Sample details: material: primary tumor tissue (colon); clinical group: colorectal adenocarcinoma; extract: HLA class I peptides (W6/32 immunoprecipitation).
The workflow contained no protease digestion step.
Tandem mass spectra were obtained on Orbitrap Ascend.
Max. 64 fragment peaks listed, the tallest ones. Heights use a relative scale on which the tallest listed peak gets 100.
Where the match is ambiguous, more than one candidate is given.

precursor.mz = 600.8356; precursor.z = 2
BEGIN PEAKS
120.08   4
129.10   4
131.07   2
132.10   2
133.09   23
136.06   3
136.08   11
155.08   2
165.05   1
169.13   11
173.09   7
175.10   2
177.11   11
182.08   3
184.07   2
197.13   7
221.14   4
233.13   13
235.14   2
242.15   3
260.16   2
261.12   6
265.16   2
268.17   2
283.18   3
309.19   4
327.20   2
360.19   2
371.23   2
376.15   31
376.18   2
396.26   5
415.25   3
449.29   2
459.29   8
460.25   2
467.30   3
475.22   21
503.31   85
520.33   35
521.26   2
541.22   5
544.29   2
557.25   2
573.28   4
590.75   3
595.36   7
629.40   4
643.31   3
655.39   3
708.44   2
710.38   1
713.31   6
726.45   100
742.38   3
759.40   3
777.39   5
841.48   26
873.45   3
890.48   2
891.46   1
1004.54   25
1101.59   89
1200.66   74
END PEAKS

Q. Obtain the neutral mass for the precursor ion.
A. 1199.657 Da; that is (m/z − 1.00728) times 2.

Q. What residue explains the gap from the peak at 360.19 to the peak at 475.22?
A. The gap comes to 115.03. The residue that fits is aspartate (D), residue mass 115.03.

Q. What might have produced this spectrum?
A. VPYDPGLKAGAL [confident, 99%]

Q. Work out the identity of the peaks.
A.
132.10: y1
136.08: imm Y
155.08: int. PG
169.13: a2
197.13: b2
233.13: int. PY-CO
242.15: y3-H2O
260.16: y3
261.12: int. PY
268.17: int. PGL
360.19: b3
376.15: int. PYD
396.26: int. PGLK
459.29: y5
467.30: int. PGLKA
475.22: b4
629.40: y7
643.31: int. PYDPGL
726.45: y8
742.38: b7
841.48: y9
1004.54: y10
1101.59: y11
1200.66: prec